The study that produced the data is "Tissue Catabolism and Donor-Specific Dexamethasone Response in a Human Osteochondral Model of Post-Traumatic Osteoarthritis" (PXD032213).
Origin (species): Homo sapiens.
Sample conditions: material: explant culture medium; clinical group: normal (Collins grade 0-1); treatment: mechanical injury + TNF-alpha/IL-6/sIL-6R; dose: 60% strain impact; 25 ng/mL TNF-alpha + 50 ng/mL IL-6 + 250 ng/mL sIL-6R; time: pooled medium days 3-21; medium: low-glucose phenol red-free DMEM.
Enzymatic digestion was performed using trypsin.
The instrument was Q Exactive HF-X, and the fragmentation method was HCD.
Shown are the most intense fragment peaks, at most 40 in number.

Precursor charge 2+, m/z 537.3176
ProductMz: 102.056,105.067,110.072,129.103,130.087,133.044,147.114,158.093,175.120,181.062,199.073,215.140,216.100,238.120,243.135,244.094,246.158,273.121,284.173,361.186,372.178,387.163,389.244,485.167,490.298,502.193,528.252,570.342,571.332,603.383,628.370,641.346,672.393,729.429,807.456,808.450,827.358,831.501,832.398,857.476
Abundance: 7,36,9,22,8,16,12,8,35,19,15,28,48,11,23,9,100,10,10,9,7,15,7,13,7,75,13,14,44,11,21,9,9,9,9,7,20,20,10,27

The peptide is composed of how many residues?
Residue count: 9.

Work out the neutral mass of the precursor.
Subtract 1.00728 from the m/z and multiply the result by 2: 1072.621 Da.

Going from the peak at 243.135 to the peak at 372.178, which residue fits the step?
Difference 129.043, in line with glutamate (E) (residue mass 129.043).

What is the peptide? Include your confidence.
LEEVLTNKK
Assignment confidence: 0.99

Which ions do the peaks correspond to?
147.11 (y1), 389.24 (y3), 490.30 (y4), 603.38 (y5), 831.50 (y7), 243.14 (b2), 372.18 (b3), 129.10 (y1-H2O), 130.09 (y1-NH3), 215.14 (a2), 102.06 (Imm-E)